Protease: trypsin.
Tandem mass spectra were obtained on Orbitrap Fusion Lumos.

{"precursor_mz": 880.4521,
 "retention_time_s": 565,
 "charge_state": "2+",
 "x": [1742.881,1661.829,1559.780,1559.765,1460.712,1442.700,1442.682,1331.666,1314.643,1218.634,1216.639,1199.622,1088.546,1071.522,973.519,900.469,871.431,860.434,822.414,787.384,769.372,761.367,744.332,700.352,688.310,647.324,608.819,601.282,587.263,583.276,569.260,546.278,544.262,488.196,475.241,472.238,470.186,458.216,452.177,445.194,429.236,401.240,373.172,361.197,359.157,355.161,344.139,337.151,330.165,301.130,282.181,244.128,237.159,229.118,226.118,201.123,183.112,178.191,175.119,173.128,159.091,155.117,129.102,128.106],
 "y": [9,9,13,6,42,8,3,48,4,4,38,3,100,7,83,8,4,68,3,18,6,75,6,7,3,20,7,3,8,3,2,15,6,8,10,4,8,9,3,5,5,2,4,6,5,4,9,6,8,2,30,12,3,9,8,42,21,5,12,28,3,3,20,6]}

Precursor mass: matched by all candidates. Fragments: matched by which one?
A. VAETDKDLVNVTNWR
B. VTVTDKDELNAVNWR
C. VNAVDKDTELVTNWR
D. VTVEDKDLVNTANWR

Answer: D
b and y ions matched: 4 for A, 8 for B, 4 for C and 20 for D.

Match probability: 0.99
Fragment ions: 159.091 is Imm-W | 173.128 is a_2 | 175.119 is y_1 | 183.112 is b_2-H2O | 201.123 is b_2 | 229.118 is internal VE | 244.128 is internal DK | 282.181 is b_3-H2O | 301.130 is internal NW | 330.165 is internal TVE | 355.161 is internal EDK-H2O | 359.157 is internal DKD | 361.197 is y_2 | 373.172 is internal EDK | 401.240 is a_4 | 429.236 is b_4 | 445.194 is internal TVED | 458.216 is y_3-NH3 | 472.238 is internal VEDK | 475.241 is y_3 | 488.196 is internal EDKD | 544.262 is b_5 | 546.278 is y_4 | 608.819 is y_10++ | 647.324 is y_5 | 700.352 is b_13++ | 761.367 is y_6 | 769.372 is b_7-H2O | 787.384 is b_7 | 860.434 is y_7 | 900.469 is b_8 | 973.519 is y_8 | 1071.522 is y_9-NH3 | 1088.546 is y_9 | 1199.622 is y_10-NH3 | 1216.639 is y_10 | 1314.643 is y_11-NH3 | 1331.666 is y_11 | 1442.700 is y_12-H2O | 1460.712 is y_12 | 1559.780 is y_13